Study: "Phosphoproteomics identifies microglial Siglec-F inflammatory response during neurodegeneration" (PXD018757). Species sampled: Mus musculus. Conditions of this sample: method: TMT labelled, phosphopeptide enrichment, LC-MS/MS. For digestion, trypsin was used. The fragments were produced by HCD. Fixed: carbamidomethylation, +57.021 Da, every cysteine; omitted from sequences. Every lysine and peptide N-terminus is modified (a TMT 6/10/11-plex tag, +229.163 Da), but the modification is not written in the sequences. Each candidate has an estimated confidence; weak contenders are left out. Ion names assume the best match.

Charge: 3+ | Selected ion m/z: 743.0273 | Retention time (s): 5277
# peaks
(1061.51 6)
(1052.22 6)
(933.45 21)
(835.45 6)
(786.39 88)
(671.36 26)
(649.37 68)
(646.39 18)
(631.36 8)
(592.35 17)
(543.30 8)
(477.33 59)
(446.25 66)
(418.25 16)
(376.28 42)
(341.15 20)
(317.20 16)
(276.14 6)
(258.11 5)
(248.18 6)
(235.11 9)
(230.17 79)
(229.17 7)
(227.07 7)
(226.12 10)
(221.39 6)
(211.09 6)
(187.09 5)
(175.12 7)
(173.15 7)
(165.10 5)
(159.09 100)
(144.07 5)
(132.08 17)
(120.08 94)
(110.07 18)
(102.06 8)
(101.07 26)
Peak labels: 376.28 -> y1, 477.33 -> y2, 592.35 -> y3, 649.37 -> y4, 835.45 -> y5, 317.20 -> b1, 446.25 -> b2, 543.30 -> b3, 671.36 -> b4, 786.39 -> b5, 933.45 -> b6, 1061.51 -> b7, 631.36 -> y4-H2O, 418.25 -> a2, 226.12 -> internal-PQ, 258.11 -> internal-QE, 276.14 -> internal-FQ, 341.15 -> internal-PQD, 101.07 -> Imm-Q, 102.06 -> Imm-E, 120.08 -> Imm-F, 159.09 -> Imm-W, 230.17 -> cleaved tag
Likeliest peptide: SEPQDFQEDSWGDTK
ID confidence: 0.99
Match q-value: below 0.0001; Source protein: Microtubule-associated protein 1A (Map1a, Q9QYR6); Position in protein: 1014-1028; Taxon: Mus musculus; Order not fixed by the main ion series: E8-S10